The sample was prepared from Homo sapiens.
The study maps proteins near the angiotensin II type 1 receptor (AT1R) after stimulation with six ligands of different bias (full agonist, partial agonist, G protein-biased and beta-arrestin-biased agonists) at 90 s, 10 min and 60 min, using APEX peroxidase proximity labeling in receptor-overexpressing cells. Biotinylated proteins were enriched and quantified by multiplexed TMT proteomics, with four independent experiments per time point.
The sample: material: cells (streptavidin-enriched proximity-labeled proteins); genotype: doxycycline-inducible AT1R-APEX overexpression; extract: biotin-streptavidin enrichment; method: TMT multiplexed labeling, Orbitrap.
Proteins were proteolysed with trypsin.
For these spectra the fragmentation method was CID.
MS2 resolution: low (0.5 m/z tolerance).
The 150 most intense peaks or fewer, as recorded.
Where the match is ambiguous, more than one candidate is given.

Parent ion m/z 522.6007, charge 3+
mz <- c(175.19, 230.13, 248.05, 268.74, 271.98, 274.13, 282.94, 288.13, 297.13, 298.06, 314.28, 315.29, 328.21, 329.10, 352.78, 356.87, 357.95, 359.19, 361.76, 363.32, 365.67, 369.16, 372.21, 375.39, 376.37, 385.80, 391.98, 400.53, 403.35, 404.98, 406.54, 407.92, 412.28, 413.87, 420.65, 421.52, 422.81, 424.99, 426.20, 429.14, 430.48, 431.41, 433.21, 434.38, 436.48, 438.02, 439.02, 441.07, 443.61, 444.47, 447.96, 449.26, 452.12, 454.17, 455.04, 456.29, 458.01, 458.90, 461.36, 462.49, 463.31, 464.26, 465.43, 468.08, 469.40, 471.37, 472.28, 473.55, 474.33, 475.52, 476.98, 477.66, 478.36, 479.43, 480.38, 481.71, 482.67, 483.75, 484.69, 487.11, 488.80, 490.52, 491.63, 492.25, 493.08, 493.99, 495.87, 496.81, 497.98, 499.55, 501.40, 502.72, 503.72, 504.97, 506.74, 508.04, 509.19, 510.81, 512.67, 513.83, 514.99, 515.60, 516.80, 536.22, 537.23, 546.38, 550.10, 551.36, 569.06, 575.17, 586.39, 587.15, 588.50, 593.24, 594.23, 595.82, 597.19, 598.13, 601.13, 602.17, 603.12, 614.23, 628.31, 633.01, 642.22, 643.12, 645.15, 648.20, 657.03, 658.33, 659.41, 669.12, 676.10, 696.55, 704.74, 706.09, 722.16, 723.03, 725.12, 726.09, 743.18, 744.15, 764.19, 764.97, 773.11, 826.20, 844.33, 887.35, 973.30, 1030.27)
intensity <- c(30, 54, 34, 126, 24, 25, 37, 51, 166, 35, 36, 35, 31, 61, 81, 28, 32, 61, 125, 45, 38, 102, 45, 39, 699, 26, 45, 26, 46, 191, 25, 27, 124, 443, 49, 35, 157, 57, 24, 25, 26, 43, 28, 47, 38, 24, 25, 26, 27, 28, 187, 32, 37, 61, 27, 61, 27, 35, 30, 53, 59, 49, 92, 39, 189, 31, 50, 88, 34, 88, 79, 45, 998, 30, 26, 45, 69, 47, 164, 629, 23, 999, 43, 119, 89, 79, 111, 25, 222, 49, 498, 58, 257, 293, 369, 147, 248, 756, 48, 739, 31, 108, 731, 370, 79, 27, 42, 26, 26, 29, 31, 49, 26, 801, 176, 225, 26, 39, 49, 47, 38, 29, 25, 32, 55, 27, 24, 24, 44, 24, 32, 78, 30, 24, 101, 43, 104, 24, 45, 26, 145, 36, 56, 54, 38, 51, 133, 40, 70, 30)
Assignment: [TMT6plex]-EPADTTEGC[Carbamidomethyl]K[TMT6plex], 99%
Protein match: Capping protein-inhibiting regulator of actin dynamics (CRACD, Q6ZU35); Taxon: Homo sapiens
Fragment annotation: b7-H2O^2 at 478.36; y3 at 593.24; precursor-H2O^3 at 516.80; y1 at 376.37; b7^2 at 487.11; b6-H2O^2 at 413.87; y2 at 536.22; b8-H2O^2 at 506.74; b3-H2O at 509.19; y3+i at 594.23; y3^2 at 297.13; b6^2 at 422.81; b5 at 743.18; b6 at 844.33; y2^2 at 268.74; y4^2 at 361.76; y5^2 at 412.28; b8^2 at 515.60; y4 at 722.16; y2+i at 537.23; b2 at 456.29; b4 at 642.22; b5+i at 744.15; b4+i at 643.12; y4+i at 723.03